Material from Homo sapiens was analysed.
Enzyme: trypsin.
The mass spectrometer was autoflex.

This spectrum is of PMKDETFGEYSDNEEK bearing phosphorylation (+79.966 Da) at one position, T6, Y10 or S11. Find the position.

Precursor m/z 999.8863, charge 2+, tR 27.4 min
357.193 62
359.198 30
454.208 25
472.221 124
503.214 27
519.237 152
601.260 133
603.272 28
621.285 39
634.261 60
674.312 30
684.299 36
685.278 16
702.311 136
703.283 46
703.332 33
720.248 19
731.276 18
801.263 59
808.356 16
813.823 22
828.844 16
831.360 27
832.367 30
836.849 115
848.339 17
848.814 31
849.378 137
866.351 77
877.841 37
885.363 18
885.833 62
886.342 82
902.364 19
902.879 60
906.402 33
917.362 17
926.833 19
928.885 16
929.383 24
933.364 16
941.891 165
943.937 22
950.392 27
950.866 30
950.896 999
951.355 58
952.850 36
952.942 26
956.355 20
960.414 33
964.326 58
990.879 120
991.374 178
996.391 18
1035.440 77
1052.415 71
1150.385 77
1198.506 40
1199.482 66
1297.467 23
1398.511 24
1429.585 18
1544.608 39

What is seen for y6 at 801.263 and b10 at 1198.506 fits S11 and does not fit Y10. Localization to S11 is in line with b6 at 702.311, b7 at 849.378 and b9 at 1035.440; localization to T6 is not. Site = S11; peptide = PMKDETFGEYS[Phospho]DNEEK.

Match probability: 99%
Fragment matches:
m/z 519.24: y4
m/z 634.26: y5
m/z 801.26: y6
m/z 964.33: y7
m/z 1150.39: y9
m/z 1297.47: y10
m/z 1398.51: y11
m/z 885.83: y14²⁺
m/z 951.36: y15²⁺
m/z 357.19: b3
m/z 472.22: b4
m/z 601.26: b5
m/z 702.31: b6
m/z 849.38: b7
m/z 906.40: b8
m/z 1035.44: b9
m/z 1198.51: b10
m/z 926.83: b15²⁺
m/z 703.28: y6-H3PO4
m/z 866.35: y7-H3PO4
m/z 1052.42: y9-H3PO4
m/z 1199.48: y10-H3PO4
m/z 1429.59: y12-H3PO4
m/z 1544.61: y13-H3PO4
m/z 836.85: y14-H3PO4²⁺
m/z 902.36: y15-H3PO4²⁺
m/z 454.21: b4-H2O
m/z 684.30: b6-H2O
m/z 685.28: b6-NH3
m/z 831.36: b7-H2O
m/z 877.84: b15-H3PO4²⁺
m/z 674.31: a6
m/z 950.90: p-H3PO4²⁺
m/z 990.88: p-H2O²⁺
m/z 991.37: p-NH3²⁺
m/z 886.34: y14²⁺ isotope